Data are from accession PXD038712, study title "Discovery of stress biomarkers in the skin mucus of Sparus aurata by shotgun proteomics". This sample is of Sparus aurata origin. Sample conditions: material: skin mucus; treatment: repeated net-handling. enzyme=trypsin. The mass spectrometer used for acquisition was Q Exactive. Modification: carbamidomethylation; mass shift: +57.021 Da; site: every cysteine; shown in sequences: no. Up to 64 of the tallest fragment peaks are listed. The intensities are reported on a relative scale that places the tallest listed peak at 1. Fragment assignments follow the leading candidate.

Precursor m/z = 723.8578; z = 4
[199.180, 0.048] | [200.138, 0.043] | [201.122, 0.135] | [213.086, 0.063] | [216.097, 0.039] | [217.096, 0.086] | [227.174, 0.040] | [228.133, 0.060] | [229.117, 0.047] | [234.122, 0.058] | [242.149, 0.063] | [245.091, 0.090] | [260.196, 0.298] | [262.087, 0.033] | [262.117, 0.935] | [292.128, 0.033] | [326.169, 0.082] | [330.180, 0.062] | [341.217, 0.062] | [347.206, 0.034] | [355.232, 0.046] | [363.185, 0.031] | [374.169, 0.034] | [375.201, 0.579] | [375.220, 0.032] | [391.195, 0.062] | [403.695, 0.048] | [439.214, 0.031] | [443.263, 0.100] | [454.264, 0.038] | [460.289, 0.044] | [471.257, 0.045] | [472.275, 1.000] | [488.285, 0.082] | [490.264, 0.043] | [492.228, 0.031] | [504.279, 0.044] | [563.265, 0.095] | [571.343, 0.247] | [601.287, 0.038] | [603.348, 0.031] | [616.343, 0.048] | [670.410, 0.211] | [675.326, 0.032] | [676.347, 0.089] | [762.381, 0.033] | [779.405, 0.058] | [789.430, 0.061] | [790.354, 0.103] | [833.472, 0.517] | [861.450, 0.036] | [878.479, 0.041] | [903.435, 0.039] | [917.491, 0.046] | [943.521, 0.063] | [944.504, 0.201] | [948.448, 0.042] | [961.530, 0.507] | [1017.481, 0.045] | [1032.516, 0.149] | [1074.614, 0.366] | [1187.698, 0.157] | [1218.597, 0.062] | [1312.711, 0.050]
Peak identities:
260.20 y(2) +LK
675.33 y(6)
790.35 y(7) +D
903.44 y(8) +L
1017.48 y(9) +N
262.09 b(2) +TC
948.45 b(9)
Match: TCVLFNAAALASQIASEQNLDNDEGLK
Est. probability: 0.90
Mods: only the fixed ones
Formula: C122H198N34O45S
Precursor mass error: +1.7 ppm
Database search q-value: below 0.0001
Source protein: Programmed cell death 6-interacting protein (pdcd6ip, A0A671U1Q6)
Neutral mass: 2891.402 Da
Order taken from the database: T1-C2, V3-A9, L10-Q18, N22-G25, L26-K27